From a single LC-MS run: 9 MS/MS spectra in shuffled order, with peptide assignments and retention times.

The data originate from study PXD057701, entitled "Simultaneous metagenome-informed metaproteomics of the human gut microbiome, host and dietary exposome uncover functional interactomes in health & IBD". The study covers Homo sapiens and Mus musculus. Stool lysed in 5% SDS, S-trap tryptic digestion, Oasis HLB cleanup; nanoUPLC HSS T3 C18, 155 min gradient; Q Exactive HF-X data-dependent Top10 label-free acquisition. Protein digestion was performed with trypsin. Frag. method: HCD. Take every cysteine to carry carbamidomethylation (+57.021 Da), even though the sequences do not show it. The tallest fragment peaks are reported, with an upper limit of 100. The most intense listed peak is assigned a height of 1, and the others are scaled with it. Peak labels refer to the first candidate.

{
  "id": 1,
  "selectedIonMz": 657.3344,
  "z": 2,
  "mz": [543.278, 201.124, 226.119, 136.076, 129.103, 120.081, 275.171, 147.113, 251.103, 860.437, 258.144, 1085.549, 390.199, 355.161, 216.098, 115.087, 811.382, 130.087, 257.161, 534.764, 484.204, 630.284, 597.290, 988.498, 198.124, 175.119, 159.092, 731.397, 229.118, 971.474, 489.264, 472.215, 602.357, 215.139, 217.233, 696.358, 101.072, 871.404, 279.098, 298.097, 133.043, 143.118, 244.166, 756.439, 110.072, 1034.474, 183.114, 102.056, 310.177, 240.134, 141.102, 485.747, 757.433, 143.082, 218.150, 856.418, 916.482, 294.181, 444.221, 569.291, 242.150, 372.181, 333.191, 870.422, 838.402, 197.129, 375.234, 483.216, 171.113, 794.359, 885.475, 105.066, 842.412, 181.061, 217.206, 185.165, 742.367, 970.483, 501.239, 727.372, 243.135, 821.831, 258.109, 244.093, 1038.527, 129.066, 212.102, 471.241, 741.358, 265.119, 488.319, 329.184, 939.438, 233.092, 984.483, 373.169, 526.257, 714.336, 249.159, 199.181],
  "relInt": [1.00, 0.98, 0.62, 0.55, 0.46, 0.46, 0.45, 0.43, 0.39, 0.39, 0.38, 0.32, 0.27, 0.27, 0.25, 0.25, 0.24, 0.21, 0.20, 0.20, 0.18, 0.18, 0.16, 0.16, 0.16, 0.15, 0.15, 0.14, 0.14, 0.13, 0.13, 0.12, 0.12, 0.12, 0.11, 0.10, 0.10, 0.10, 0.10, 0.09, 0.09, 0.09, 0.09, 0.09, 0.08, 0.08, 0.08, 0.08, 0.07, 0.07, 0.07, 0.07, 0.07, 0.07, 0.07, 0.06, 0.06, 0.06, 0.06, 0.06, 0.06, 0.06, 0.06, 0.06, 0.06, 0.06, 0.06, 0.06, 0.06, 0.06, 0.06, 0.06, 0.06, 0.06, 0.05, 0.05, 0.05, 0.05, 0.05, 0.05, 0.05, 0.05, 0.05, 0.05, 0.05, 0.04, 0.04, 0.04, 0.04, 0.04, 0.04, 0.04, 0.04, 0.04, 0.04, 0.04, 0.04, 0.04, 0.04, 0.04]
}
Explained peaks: 147.113 [y1 +K]; 275.171 [y2 +Q]; 390.199 [y3 +D]; 489.264 [y4 +V]; 602.357 [y5 +L]; 731.397 [y6 +E]; 860.437 [y7 +E]; 988.498 [y8 +Q]; 1085.549 [y9 +P]; 543.278 [y9++]; 229.118 [b2 +DL]; 129.103 [y1-H2O]; 130.087 [y1-NH3]; 257.161 [y2-H2O]; 258.144 [y2-NH3]; 373.169 [y3-NH3]; 970.483 [y8-H2O]; 971.474 [y8-NH3]; 485.747 [y8-H2O++]; 534.764 [y9-NH3++]; 201.124 [a2]; 355.161 [int. PQE]; 484.204 [int. PQEE]; 597.290 [int. PQEEL]; 696.358 [int. PQEELV]; 101.072 [imm Q]; 102.056 [imm E]
Proposed peptide: DLPQEELVDQK
Certainty: almost certain, 99%
tR = 44.7 min

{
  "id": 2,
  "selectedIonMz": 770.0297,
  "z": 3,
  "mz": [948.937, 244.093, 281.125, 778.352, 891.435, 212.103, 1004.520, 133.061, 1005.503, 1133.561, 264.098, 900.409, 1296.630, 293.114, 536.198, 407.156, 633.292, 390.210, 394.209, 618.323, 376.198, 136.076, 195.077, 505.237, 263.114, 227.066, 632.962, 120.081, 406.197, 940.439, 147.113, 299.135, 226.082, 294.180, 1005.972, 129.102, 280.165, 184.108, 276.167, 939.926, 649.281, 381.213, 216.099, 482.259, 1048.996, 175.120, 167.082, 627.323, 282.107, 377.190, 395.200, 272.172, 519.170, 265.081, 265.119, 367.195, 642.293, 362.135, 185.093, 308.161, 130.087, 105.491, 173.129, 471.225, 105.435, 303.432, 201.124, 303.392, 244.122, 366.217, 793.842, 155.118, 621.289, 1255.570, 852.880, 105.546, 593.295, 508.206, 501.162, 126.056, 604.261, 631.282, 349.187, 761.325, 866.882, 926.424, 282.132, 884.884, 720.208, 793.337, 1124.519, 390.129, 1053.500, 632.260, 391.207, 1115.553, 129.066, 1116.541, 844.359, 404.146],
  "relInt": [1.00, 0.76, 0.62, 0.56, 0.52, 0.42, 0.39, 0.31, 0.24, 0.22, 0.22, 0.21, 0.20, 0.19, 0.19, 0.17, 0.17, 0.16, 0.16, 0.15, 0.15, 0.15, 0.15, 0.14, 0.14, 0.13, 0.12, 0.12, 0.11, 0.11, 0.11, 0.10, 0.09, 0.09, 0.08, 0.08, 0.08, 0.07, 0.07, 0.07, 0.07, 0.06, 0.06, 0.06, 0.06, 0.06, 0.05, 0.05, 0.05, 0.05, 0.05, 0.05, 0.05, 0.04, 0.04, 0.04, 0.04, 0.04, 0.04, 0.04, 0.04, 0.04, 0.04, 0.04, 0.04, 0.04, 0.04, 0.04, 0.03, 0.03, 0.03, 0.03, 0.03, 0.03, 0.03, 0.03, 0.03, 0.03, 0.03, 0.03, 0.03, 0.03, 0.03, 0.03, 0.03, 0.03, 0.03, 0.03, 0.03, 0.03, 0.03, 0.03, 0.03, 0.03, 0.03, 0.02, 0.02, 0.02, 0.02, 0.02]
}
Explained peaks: 147.113 [y1 +K]; 294.180 [y2 +F]; 381.213 [y3 +S]; 482.259 [y4 +T]; 642.293 [y5 +C]; 844.359 [y7 +AM]; 778.352 [y13++]; 900.409 [y15++ +PF]; 948.937 [y16++ +P]; 1048.996 [y18++ +SL]; 212.103 [b2 +NP]; 299.135 [b3 +S]; 129.102 [y1-H2O]; 130.087 [y1-NH3]; 939.926 [y16-H2O++]; 195.077 [b2-NH3]; 281.125 [b3-H2O]; 282.107 [b3-NH3]; 394.209 [b4-H2O]; 184.108 [a2]; 471.225 [int. PPFE]; 627.323 [int. PPFER]; 120.081 [imm F]
Proposed peptide: NPSLPPFERPEAEAMCTSFK
Certainty: almost certain, 99%
tR = 66.3 min

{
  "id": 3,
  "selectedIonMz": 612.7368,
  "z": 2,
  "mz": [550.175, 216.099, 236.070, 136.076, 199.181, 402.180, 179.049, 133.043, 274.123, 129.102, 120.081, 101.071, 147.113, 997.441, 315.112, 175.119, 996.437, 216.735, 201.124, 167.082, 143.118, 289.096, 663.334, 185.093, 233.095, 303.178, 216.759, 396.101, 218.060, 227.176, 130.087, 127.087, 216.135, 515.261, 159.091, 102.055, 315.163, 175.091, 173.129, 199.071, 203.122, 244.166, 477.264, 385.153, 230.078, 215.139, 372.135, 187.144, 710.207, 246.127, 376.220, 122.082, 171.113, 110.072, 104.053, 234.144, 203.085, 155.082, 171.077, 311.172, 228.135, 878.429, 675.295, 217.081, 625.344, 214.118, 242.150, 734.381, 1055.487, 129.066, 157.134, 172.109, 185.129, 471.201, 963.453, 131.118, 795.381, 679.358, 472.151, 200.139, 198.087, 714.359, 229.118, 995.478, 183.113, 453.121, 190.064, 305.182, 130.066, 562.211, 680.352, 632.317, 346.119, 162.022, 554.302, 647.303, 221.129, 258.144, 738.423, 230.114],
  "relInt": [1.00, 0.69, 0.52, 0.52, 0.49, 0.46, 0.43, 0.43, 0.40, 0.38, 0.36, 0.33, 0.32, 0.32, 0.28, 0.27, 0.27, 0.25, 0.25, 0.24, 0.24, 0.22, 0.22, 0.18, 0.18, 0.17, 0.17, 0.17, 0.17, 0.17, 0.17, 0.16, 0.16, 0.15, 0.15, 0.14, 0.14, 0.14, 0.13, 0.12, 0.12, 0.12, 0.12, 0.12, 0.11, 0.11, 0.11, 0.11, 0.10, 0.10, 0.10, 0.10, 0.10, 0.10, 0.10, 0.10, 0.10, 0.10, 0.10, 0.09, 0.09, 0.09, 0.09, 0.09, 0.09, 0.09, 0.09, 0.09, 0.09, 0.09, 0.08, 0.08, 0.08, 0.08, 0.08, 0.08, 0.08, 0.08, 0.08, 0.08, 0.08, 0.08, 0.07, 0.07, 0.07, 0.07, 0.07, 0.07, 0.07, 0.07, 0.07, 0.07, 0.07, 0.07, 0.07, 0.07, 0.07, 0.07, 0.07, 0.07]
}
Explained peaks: 179.049 [y1 +C]; 236.070 [y2 +G]; 396.101 [y3 +C]; 453.121 [y4 +G]; 550.175 [y5 +P]; 710.207 [y6 +C]; 274.123 [b2 +LC]; 402.180 [b3 +Q]; 515.261 [b4 +L]; 675.295 [b5 +C]; 218.060 [y2-H2O]; 385.153 [b3-NH3]; 246.127 [a2]; 647.303 [a5]; 315.112 [int. CPG]; 372.135 [int. PGCG]; 562.211 [int. CQLC]; 101.071 [imm Q]; 133.043 [imm C(cam)]
Proposed peptide: LCQLCPGCGC
Certainty: almost certain, 99%
tR = 37.3 min

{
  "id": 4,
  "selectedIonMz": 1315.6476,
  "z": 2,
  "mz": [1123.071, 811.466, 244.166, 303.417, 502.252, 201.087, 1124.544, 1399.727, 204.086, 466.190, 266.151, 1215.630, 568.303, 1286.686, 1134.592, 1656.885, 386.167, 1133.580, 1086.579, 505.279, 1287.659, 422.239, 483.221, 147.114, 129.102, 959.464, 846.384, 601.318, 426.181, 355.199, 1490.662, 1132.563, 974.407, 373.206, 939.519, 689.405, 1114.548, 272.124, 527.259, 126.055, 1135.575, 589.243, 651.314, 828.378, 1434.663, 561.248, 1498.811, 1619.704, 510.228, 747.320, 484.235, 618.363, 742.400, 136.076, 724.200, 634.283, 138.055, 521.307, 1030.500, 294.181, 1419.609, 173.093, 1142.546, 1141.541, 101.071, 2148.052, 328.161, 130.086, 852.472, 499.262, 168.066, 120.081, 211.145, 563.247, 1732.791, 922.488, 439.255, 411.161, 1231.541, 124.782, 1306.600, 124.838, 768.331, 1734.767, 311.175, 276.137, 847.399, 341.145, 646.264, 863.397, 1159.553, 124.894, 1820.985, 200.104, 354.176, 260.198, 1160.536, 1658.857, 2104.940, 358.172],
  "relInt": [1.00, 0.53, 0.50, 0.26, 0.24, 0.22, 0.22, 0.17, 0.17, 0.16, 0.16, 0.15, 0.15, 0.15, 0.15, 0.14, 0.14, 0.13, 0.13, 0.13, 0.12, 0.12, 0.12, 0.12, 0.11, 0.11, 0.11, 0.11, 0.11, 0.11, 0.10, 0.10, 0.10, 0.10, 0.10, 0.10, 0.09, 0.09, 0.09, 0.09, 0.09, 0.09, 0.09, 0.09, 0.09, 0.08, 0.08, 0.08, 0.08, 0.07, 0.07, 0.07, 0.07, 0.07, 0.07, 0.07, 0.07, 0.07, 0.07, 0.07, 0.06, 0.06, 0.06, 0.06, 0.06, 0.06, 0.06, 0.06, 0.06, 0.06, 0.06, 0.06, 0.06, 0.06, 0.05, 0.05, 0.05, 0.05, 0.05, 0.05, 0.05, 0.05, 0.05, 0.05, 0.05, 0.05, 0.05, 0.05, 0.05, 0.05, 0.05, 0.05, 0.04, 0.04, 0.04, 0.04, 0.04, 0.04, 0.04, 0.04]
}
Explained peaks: 147.114 [y1 +K]; 244.166 [y2 +P]; 373.206 [y3 +E]; 502.252 [y4 +E]; 601.318 [y5 +V]; 811.466 [y7 +PL]; 939.519 [y8 +Q]; 1086.579 [y9 +F]; 1215.630 [y10 +E]; 1286.686 [y11 +A]; 1399.727 [y12 +L]; 1498.811 [y13 +V]; 1656.885 [y15 +GT]; 2148.052 [y19]; 1123.071 [y20++ +P]; 201.087 [b2 +AE]; 272.124 [b3 +A]; 386.167 [b4 +N]; 483.221 [b5 +P]; 651.314 [b7 +PA]; 974.407 [b9 +CY]; 1231.541 [b12 +GTV]; 129.102 [y1-H2O]; 130.086 [y1-NH3]; 355.199 [y3-H2O]; 484.235 [y4-H2O]; 922.488 [y8-NH3]; 1114.548 [y20-NH3++]; 466.190 [b5-NH3]; 563.247 [b6-NH3]; 634.283 [b7-NH3]; 173.093 [a2]; 358.172 [a4]; 211.145 [int. PL]; 266.151 [int. PPA]; 426.181 [int. PPAC]; 439.255 [int. PLVE]; 568.303 [int. PLVEE]; 589.243 [int. PPACY]; 646.264 [int. PPACYG]; 101.071 [imm Q]; 120.081 [imm F]; 136.076 [imm Y]
Proposed peptide: AEANPPACYGTVLAEFQPLVEEPK
Certainty: almost certain, 99%
tR = 92.4 min

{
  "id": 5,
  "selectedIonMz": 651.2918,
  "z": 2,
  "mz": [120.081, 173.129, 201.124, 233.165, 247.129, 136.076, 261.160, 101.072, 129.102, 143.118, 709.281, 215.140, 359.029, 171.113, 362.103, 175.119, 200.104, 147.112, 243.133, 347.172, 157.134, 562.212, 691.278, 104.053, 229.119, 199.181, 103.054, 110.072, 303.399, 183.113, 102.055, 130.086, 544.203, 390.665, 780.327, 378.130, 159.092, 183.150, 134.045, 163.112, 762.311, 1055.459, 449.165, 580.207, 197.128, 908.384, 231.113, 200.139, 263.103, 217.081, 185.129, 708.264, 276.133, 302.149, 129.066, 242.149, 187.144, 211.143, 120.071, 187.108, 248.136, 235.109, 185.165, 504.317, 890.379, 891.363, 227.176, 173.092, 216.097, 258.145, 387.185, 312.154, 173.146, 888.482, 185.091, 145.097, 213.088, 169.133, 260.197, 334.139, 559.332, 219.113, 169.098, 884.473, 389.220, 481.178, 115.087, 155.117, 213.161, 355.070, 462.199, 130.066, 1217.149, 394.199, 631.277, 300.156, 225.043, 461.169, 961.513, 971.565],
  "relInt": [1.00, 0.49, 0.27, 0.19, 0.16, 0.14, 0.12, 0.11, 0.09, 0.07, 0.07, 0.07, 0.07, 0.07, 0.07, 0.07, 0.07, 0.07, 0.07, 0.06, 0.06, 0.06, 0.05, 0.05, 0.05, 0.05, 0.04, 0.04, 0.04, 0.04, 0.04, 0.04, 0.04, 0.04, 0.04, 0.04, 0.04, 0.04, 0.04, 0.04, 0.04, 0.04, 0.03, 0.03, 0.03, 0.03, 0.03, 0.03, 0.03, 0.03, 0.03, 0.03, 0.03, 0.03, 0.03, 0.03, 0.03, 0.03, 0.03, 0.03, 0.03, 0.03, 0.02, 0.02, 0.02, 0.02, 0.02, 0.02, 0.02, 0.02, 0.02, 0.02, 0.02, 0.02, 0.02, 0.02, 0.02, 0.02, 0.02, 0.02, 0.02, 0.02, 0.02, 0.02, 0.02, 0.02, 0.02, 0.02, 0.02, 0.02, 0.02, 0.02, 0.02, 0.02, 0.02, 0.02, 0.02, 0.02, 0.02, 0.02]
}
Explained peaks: 134.045 [y1 +D]; 247.129 [y2 +L]; 394.199 [y3 +F]; 201.124 [b2 +TV]; 562.212 [b5 +MDD]; 709.281 [b6 +F]; 780.327 [b7 +A]; 908.384 [b8 +Q]; 1055.459 [b9 +F]; 229.119 [y2-H2O]; 183.113 [b2-H2O]; 544.203 [b5-H2O]; 691.278 [b6-H2O]; 762.311 [b7-H2O]; 890.379 [b8-H2O]; 891.363 [b8-NH3]; 173.129 [a2]; 200.104 [int. AQ]; 219.113 [int. FA]; 233.165 [int. FL-CO]; 235.109 [int. DF-CO]; 261.160 [int. FL]; 263.103 [int. DF]; 276.133 [int. QF]; 334.139 [int. DFA]; 347.172 [int. FAQ]; 362.103 [int. MDD]; 378.130 [int. DDF]; 389.220 [int. QFL]; 449.165 [int. DDFA]; 461.169 [int. VMDD]; 462.199 [int. DFAQ]; 101.072 [imm Q]; 104.053 [imm M]; 120.081 [imm F]
Proposed peptide: TVMDDFAQFLD
Certainty: almost certain, 99%
tR = 100.5 min

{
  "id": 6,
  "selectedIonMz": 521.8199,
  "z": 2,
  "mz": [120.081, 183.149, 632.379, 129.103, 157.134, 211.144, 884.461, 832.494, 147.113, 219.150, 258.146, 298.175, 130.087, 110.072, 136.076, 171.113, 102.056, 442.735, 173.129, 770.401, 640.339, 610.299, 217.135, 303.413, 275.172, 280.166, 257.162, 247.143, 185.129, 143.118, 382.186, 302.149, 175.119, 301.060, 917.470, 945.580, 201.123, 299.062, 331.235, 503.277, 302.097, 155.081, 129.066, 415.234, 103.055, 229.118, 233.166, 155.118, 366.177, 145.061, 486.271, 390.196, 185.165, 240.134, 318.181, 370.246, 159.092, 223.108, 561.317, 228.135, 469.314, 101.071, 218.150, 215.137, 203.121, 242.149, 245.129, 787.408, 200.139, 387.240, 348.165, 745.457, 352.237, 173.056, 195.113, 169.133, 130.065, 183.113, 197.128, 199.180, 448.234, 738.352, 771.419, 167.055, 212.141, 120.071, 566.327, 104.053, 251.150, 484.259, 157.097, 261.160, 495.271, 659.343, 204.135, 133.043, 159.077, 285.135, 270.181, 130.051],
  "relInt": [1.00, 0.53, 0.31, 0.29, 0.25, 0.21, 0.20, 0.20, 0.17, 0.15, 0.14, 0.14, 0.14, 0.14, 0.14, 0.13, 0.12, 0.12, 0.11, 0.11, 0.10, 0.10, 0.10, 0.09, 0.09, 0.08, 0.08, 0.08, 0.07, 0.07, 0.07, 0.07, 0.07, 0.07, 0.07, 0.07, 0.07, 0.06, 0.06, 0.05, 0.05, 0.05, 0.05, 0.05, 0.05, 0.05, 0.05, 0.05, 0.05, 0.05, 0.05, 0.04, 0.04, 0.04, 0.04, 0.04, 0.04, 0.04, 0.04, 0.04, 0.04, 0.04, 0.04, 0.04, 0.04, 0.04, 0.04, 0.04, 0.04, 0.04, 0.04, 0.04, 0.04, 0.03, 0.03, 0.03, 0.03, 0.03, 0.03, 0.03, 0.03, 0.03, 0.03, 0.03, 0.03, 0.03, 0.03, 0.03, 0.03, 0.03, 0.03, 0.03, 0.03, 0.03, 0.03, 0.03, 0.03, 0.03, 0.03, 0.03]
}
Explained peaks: 147.113 [y1 +K]; 218.150 [y2 +A]; 331.235 [y3 +L]; 632.379 [y6 +PGF]; 745.457 [y7 +L]; 832.494 [y8 +S]; 945.580 [y9 +L]; 211.144 [b2 +PL]; 298.175 [b3 +S]; 129.103 [y1-H2O]; 130.087 [y1-NH3]; 200.139 [y2-H2O]; 201.123 [y2-NH3]; 280.166 [b3-H2O]; 183.149 [a2]; 270.181 [a3]; 302.149 [int. PGF]; 318.181 [int. GFL]; 415.234 [int. LPGF]; 486.271 [int. PGFLA]; 120.081 [imm F]
Proposed peptide: PLSLPGFLAK
Certainty: almost certain, 99%
tR = 79.1 min

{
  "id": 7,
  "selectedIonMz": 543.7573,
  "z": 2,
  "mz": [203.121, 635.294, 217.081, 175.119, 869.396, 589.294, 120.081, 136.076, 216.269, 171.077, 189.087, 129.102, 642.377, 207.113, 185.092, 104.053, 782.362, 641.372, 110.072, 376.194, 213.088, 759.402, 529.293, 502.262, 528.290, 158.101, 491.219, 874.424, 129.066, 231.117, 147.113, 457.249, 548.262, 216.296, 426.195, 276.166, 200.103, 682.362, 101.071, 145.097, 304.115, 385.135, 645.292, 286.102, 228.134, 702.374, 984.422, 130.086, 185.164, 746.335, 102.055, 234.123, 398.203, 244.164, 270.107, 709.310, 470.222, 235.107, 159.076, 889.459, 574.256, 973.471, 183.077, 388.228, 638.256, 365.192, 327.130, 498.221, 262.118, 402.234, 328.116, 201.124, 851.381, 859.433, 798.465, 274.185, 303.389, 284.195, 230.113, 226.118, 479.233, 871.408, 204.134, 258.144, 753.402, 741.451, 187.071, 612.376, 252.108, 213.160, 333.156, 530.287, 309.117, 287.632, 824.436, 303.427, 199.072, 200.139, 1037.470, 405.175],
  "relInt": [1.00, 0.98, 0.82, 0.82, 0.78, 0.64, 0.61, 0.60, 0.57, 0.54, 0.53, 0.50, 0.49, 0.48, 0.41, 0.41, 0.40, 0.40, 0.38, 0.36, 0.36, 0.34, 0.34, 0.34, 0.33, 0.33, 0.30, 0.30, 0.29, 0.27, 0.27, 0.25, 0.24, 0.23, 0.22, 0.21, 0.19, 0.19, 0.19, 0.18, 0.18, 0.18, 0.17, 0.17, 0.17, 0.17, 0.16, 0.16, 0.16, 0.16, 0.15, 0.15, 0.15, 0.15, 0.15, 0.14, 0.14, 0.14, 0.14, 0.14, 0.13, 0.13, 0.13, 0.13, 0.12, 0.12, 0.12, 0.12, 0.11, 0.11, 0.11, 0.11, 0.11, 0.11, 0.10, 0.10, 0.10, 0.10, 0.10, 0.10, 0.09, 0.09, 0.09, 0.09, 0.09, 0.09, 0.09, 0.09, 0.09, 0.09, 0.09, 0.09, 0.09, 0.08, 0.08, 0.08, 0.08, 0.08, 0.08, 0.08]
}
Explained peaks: 175.119 [y1 +R]; 276.166 [y2 +T]; 502.262 [y4 +PE]; 589.294 [y5 +S]; 702.374 [y6 +L]; 759.402 [y7 +G]; 874.424 [y8 +N[Deamidated]]; 213.088 [b2 +DP]; 328.116 [b3 +N[Deamidated]]; 385.135 [b4 +G]; 498.221 [b5 +L]; 185.092 [a2]; 470.222 [a5]; 102.055 [imm E]
Proposed peptide: DPN[Deamidated]GLSPETR
Certainty: almost certain, 99%
tR = 26.9 min

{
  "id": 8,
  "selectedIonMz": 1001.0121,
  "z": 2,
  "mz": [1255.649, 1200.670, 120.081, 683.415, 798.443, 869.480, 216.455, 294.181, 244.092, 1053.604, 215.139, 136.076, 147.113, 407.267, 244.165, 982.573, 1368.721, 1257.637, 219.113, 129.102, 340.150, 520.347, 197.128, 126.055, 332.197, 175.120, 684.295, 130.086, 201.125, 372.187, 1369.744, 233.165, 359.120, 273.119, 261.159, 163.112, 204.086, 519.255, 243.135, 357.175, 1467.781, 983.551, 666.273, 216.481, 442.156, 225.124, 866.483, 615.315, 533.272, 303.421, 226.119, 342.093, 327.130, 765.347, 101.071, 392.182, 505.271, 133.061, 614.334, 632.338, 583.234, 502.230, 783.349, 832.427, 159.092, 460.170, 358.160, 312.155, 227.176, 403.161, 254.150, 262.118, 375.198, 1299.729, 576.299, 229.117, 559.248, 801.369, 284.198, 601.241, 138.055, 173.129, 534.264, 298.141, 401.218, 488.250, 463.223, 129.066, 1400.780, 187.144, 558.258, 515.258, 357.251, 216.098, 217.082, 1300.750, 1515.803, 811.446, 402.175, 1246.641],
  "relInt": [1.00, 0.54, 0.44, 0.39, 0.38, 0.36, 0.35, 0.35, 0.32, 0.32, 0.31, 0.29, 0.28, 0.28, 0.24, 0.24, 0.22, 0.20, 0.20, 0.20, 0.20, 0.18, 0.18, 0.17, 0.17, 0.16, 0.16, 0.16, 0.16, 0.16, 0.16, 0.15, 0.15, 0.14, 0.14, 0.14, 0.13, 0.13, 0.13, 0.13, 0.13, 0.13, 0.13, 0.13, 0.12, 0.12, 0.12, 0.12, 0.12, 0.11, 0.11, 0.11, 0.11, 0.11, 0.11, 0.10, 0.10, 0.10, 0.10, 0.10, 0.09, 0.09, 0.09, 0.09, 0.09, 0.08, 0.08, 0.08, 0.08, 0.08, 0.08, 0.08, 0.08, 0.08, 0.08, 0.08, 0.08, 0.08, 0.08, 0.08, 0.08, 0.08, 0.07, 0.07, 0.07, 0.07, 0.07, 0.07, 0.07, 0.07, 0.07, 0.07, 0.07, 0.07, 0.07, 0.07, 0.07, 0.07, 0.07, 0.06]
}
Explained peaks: 147.113 [y1 +K]; 294.181 [y2 +F]; 407.267 [y3 +L]; 520.347 [y4 +I]; 683.415 [y5 +Y]; 798.443 [y6 +N[Deamidated]]; 869.480 [y7 +A]; 982.573 [y8 +L]; 1053.604 [y9 +A]; 1200.670 [y10 +F]; 1299.729 [y11 +V]; 1400.780 [y12 +T]; 1515.803 [y13 +D]; 243.135 [b2 +EL]; 358.160 [b3 +D]; 601.241 [b5 +QD]; 801.369 [b7 +TV]; 129.102 [y1-H2O]; 130.086 [y1-NH3]; 225.124 [b2-H2O]; 340.150 [b3-H2O]; 583.234 [b5-H2O]; 684.295 [b6-H2O]; 783.349 [b7-H2O]; 215.139 [a2]; 332.197 [int. FAL]; 357.175 [int. LDQ]; 359.120 [int. DQD]; 392.182 [int. N[Deamidated]YI]; 460.170 [int. DQDT]; 463.223 [int. DTVF]; 505.271 [int. N[Deamidated]YIL]; 101.071 [imm Q]; 120.081 [imm F]; 136.076 [imm Y]
Proposed peptide: ELDQDTVFALAN[Deamidated]YILFK
Certainty: almost certain, 99%
tR = 103.9 min

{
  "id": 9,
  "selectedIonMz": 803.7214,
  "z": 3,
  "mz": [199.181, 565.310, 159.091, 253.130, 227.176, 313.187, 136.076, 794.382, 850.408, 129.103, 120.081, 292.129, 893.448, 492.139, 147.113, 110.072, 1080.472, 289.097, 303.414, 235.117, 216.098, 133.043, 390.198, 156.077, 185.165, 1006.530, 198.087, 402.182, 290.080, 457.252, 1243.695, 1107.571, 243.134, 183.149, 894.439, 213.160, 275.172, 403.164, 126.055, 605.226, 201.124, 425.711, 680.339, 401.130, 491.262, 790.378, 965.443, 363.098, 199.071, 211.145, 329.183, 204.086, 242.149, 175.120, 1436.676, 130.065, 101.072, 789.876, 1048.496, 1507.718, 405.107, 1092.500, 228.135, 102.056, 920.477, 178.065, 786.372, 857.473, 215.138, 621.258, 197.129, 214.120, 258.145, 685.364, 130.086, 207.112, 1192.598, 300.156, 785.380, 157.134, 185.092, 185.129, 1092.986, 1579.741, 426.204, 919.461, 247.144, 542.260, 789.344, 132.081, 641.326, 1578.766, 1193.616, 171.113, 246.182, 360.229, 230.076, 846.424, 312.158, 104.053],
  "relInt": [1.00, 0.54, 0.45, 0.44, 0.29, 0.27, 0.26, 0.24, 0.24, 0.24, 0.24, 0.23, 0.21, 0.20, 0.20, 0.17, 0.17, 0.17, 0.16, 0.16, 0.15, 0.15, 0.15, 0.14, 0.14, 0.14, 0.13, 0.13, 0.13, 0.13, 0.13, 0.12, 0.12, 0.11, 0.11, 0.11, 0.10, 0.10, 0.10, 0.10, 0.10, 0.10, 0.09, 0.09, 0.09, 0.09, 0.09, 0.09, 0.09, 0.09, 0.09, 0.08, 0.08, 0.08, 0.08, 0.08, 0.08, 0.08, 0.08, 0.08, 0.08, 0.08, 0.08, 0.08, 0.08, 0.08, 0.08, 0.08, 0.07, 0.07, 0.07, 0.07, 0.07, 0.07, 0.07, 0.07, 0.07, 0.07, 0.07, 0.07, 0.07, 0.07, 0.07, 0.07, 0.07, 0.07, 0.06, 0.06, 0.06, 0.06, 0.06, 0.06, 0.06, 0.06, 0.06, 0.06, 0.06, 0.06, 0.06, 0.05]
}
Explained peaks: 156.077 [y1 +H]; 253.130 [y2 +P]; 565.310 [y5 +PSK]; 680.339 [y6 +D]; 794.382 [y7 +N]; 893.448 [y8 +V]; 1006.530 [y9 +L]; 1192.598 [y10 +W]; 1436.676 [y12 +DE]; 1507.718 [y13 +A]; 1578.766 [y14 +A]; 789.876 [y14++]; 846.424 [y15++ +I]; 227.176 [b2 +II]; 235.117 [y2-H2O]; 199.181 [a2]; 313.187 [int. PSK]; 363.098 [int. SDC]; 403.164 [int. CEI]; 405.107 [int. DCE]; 492.139 [int. SDCE]; 102.056 [imm E]; 110.072 [imm H]; 133.043 [imm C(cam)]; 159.091 [imm W]; 790.378 [y14++ iso1]
Proposed peptide: IISDCEIAADEWLVNDPSKPH
Certainty: almost certain, 99%
tR = 71.6 min